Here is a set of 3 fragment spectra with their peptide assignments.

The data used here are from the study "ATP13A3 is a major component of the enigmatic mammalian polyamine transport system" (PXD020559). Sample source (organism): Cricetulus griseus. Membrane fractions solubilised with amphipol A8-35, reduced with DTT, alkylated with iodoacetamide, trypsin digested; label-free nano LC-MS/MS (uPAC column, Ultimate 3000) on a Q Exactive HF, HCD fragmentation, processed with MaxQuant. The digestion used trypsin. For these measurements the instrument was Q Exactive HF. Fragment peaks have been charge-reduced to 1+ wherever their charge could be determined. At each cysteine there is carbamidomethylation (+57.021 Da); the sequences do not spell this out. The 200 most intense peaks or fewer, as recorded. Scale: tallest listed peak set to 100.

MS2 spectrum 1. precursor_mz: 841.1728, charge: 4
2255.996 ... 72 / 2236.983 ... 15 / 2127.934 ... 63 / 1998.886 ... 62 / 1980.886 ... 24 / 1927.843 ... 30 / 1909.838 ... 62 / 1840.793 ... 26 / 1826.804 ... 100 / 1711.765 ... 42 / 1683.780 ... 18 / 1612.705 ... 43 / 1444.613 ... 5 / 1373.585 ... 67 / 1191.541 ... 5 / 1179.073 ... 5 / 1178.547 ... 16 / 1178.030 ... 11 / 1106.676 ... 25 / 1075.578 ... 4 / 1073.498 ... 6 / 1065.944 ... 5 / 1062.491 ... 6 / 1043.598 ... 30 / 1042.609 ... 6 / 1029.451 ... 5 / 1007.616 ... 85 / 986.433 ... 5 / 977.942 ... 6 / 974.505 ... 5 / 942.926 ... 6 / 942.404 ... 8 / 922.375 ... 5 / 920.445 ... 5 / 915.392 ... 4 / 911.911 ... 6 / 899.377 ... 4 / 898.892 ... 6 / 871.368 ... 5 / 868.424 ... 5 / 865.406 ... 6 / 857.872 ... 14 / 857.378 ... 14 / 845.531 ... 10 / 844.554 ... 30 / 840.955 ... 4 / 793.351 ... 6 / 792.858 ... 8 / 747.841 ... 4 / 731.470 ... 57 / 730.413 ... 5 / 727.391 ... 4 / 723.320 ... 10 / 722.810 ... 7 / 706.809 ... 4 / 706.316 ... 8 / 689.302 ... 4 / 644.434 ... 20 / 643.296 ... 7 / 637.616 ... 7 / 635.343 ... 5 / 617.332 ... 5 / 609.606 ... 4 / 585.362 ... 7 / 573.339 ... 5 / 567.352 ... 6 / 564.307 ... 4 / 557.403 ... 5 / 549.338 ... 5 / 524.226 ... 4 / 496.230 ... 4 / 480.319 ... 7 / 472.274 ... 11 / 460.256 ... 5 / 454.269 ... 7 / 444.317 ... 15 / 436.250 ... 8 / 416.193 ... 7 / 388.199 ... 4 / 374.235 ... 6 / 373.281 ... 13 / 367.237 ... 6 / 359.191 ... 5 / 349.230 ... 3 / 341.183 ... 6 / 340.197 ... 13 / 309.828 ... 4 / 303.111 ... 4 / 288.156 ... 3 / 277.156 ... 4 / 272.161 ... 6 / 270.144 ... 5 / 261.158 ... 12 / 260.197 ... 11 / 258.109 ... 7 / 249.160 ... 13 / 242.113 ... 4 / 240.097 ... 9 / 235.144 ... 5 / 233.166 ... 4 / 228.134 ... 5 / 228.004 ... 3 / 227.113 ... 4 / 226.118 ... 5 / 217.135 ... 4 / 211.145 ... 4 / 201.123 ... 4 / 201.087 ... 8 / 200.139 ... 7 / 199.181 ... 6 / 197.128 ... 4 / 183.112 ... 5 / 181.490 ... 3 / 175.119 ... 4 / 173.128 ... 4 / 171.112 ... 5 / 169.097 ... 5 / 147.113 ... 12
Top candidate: LGGGMPGLGQGPPTDAPAVDTAEQVYISSLALLK plus a calcium ion in place of two protons (+37.947 Da), site not determined (good, 90%)
Observed mass: 3360.662 Da
What each peak is:
b(20)	1826.80
y(9)	1007.62
b(24)	2256.00
b(15)	1373.59
b(23)	2127.93
b(21)-H2O	1909.84
b(22)	1998.89
y(7)	731.47
b(18)	1612.71
b(19)	1711.77
b(21)	1927.84
y(8)	844.55
y(10)	1106.68
b(22)-H2O	1980.89
y(6)	644.43
a(19)	1683.78
y(4)	444.32
y(3)	373.28
internal YI-CO	249.16
y(1)	147.11
y(2)	260.20
internal EQ-H2O	240.10
internal AE	201.09
internal EQ	258.11
a(3)	200.14
b(5)	416.19
internal SLA	272.16
internal IS-H2O	183.11
b(3)	228.13
b(2)	171.11
internal ISS-H2O	270.14
b(10)	868.42
internal SSLA	359.19
b(16)	1444.61
y(5)	557.40
internal AP	169.10
a(5)	388.20
internal GGGM	303.11
internal YI	277.16
internal IS-CO	173.13
internal IS	201.12
internal ISS	288.16

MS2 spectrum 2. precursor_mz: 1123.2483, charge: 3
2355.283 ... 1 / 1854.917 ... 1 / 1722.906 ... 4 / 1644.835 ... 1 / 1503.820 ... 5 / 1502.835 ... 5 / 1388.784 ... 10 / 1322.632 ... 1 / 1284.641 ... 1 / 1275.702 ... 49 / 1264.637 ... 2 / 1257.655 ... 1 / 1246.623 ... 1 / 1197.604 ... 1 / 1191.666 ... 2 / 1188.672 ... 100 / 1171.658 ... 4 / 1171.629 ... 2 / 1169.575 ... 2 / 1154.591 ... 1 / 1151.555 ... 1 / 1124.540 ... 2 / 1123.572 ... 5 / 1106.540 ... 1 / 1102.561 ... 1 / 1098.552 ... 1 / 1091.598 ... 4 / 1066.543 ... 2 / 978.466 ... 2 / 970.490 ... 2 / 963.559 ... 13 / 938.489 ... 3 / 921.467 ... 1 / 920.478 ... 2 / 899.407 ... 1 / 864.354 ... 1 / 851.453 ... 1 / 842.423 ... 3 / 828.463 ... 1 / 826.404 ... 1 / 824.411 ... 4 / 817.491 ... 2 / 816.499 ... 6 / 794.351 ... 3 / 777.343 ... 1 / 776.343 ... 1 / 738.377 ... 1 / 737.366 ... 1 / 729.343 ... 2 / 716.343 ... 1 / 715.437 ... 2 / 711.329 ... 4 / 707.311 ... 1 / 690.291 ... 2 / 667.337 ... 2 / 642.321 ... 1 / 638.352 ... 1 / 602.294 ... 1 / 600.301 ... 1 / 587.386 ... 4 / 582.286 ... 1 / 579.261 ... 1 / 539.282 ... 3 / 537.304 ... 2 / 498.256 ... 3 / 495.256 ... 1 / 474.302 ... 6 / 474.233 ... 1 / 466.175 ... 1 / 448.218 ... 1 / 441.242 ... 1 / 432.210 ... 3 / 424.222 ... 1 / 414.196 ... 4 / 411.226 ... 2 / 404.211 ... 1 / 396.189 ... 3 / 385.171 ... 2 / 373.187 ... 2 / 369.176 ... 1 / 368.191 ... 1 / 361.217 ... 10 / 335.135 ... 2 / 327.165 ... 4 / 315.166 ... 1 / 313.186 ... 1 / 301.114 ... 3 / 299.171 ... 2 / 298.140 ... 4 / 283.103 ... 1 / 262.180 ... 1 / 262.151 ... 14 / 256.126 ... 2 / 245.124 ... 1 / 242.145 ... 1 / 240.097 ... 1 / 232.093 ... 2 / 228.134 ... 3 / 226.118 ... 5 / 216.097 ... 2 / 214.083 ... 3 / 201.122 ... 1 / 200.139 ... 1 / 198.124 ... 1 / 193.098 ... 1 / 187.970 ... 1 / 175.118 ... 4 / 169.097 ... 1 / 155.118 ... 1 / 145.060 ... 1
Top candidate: SGSISPAELQQALSQM(+15.99)GYNLSPQFTQLLVSR via the M+1 peak (good, 95%)
PTMs: oxidation on M16; Observed mass: 3366.723 Da (M+1 peak)
What each peak is:
y(10)	1188.67
y(11)	1275.70
y(2)	262.15
y(8)	963.56
y(12)	1388.78
y(3)	361.22
y(7)	816.50
y(4)	474.30
internal PQ	226.12
y(13)	1502.84
y(15)	1722.91
y(1)	175.12
y(5)	587.39
y(10)-NH3	1171.66
b(9)-H2O	824.41
b(8)-H2O	711.33
internal PAE	298.14
b(4)-H2O	327.17
b(5)-H2O	414.20
b(5)	432.21
internal NL	228.13
b(9)	842.42
internal PAELQ	539.28
b(3)-H2O	214.08
y(6)	715.44
b(12)	1169.58
internal SQ	216.10
y(9)-H2O 2+	537.30
internal SPAE	385.17
b(13)-H2O	1264.64
internal PQF	373.19
internal GYN	335.14
b(10)	970.49
b(3)	232.09
b(8)	729.34
internal PAELQQ	667.34
internal PA	169.10
internal NLS	315.17
b(11)	1098.55
b(12)-H2O	1151.56
internal PQ-CO	198.12
y(11) 2+	638.35
internal PQFTQ	602.29
internal PQFT	474.23
internal SI	201.12
a(5)	404.21
internal GYNL	448.22
internal NL-CO	200.14
b(7)-H2O	582.29
internal QAL	313.19
b(7)	600.30
y(2)-NH3	245.12
internal LQQA	441.24
b(2)	145.06

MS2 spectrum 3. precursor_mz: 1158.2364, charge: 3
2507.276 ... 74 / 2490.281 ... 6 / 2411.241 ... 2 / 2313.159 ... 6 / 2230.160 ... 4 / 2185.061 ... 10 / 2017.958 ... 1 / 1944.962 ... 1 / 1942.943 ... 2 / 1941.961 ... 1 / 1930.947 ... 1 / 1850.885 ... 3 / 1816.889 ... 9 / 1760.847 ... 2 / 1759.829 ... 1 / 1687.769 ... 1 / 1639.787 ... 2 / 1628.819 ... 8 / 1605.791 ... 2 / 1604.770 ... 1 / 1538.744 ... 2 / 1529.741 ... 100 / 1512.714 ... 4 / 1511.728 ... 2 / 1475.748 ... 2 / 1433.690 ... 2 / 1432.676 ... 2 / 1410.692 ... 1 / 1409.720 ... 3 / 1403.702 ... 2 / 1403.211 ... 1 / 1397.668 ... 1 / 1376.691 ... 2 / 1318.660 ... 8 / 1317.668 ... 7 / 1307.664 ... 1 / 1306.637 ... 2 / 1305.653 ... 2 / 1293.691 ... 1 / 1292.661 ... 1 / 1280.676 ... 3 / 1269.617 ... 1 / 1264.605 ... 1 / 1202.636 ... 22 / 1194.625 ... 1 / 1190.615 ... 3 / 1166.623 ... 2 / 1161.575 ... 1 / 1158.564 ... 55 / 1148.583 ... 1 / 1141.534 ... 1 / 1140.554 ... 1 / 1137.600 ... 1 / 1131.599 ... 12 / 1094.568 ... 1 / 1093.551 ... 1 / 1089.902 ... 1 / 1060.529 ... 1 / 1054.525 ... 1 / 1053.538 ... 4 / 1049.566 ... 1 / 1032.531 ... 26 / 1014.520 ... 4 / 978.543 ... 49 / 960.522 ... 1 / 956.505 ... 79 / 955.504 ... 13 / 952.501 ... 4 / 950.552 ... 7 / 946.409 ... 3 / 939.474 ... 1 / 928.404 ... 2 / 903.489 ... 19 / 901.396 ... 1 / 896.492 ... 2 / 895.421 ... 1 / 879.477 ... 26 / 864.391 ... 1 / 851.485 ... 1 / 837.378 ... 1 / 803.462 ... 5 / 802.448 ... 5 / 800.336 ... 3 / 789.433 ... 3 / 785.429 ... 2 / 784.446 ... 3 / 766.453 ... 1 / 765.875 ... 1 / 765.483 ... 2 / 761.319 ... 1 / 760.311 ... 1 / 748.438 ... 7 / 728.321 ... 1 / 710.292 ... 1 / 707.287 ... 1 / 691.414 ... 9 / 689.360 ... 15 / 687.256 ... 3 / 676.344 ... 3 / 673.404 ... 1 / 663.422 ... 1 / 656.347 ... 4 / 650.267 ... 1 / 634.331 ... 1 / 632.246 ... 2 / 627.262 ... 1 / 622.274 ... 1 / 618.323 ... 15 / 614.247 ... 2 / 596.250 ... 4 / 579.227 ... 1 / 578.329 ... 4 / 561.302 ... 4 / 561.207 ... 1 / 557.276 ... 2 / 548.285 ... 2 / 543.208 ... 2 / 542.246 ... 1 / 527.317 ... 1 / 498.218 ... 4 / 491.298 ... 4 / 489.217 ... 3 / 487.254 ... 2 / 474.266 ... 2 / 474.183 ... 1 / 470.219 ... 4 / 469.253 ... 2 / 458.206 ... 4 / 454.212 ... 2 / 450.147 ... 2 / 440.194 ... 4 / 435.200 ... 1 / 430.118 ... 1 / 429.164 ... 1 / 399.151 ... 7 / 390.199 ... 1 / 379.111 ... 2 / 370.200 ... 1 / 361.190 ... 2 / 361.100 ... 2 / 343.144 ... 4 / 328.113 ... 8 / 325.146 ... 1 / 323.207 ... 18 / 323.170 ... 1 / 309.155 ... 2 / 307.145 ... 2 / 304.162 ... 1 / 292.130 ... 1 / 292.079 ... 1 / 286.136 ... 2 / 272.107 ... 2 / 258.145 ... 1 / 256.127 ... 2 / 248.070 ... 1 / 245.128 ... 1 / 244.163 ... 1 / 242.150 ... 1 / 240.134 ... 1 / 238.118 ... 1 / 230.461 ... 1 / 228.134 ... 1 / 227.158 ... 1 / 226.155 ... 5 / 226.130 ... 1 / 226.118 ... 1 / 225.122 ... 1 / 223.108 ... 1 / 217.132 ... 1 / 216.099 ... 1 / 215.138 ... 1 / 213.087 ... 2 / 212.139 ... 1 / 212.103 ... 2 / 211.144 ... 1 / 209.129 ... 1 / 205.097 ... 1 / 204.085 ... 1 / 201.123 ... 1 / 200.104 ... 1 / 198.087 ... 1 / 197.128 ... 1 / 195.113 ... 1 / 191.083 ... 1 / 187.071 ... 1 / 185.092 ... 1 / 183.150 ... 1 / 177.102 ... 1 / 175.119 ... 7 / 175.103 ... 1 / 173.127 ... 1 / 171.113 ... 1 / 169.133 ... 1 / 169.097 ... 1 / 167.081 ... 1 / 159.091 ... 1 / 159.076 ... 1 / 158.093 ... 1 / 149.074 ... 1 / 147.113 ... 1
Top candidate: ASMCSIQSVPPKPASLGMVPDDAVETLAGSLGER via the M+2 peak (good, 95%); alternatively ASMCSIQ(+0.98)SVPPKPASLGMVPDDAVETLAGSLGER via the M+1 peak (speculative, 5%)
The extra dalton could be deamidation or an isotope peak.
PTMs: only the fixed ones; Observed mass: 3471.687 Da (M+2 peak)
What each peak is, assuming the first:
y(15)	1529.74
y(25)	2507.28
y(10)	1032.53
y(12)	1202.64
y(9)	903.49
internal PPK	323.21
y(7)	689.36
y(6)	618.32
y(11)	1131.60
y(22)	2185.06
y(18)	1816.89
y(13) 13C	1318.66
y(16)	1628.82
internal PDD	328.11
internal PDDA	399.15
y(13)	1317.67
y(1)	175.12
y(23)	2313.16
y(25)-NH3	2490.28
y(8)	802.45
internal PK	226.16
internal PDDAV	498.22
y(15)-NH3	1512.71
y(5)	561.30
internal PPKPAS	578.33
internal PPKPA	491.30
y(10)-H2O	1014.52
b(9)-H2O	946.41
y(8)-H2O	784.45
y(3)	361.19
b(6)-H2O	632.25
internal PASLGM	557.28
y(15)-H2O	1511.73
internal PD	213.09
y(17) 13C	1760.85
y(4)	474.27
y(14) 13C	1433.69
internal SMC-H2O	361.10
internal PAS	256.13
internal SMC	379.11
b(33)-H2O 2+	1639.79
y(8)-NH3	785.43
b(4)	450.15
b(3)-H2O	272.11
y(14)	1432.68
internal PDDAVE	627.26
y(2)	304.16
internal SI	201.12
b(6)	650.27
y(17)	1759.83
internal MC	292.08
internal VP	197.13
internal SLG	258.15
internal VP-CO	169.13
internal QS	216.10
b(7)-H2O 13C	761.32
internal PA	169.10
b(7)-H2O	760.31
b(19)	1941.96
internal QS-H2O	198.09
internal CS	248.07
y(23)-NH3 2+	1148.58
internal SLG-H2O	240.13
internal IQ	242.15
internal TL	215.14
internal PD-CO	185.09
y(1)-NH3	158.09
internal PAS-H2O	238.12
internal PK 13C	227.16
internal PP	195.11
b(12)-NH3	1269.62
internal LG	171.11
internal DA	187.07
b(2)	159.08
internal SI-CO	173.13